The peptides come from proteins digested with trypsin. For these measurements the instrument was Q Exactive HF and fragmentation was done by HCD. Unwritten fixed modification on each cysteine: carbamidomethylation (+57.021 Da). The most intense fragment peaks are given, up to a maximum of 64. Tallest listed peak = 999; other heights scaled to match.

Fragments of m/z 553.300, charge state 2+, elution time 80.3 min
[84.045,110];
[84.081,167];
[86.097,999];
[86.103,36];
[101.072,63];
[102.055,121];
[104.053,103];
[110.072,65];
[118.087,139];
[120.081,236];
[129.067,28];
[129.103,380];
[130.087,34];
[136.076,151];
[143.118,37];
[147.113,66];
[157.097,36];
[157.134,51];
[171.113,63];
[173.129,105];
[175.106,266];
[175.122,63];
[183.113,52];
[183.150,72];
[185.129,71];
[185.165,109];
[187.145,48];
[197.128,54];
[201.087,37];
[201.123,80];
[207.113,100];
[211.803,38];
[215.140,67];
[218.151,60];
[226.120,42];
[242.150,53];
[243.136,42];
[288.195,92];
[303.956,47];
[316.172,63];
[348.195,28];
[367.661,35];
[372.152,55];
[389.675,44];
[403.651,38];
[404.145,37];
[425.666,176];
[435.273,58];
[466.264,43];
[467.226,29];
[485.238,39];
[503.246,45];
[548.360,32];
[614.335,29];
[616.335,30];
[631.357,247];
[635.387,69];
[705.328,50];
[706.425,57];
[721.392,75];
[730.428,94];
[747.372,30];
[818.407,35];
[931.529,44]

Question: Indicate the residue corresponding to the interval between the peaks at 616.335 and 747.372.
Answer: The peaks are 131.037 apart, matching methionine (M) with residue mass 131.040.

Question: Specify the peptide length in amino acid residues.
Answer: Number of residues: 12.

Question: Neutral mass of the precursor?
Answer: Mass (neutral) 1104.585 Da, computed as (m/z − 1.00728) × 2.

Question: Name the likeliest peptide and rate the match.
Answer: ISSSGALMALGV
Conf.: near certain
Next best: none in contention

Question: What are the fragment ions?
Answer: imm L/I (86.097) | imm M (104.053) | y1 (118.087) | y2-H2O (157.097) | a2 (173.129) | y2 (175.106) | b2-H2O (183.113) | b2 (201.123) | internal GAL (242.150) | y3 (288.195) | internal ALM (316.172) | b6-H2O (485.238) | b6 (503.246) | b7 (616.335) | b8 (747.372) | b9 (818.407)

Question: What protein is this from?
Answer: Myosin light chain kinase 2, skeletal/cardiac muscle (Mylk2, Q8VCR8), residues 602 to 613.

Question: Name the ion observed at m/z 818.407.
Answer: The peak at m/z 818.407 is assigned to b9, which represents the first 9 residues (ISSSGALMA), charge 1+.

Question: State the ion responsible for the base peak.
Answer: Ion: imm L/I. m/z: 86.097. Corresponds to the immonium ion of leucine or isoleucine.

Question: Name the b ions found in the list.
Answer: b2, b6, b7, b8 and b9.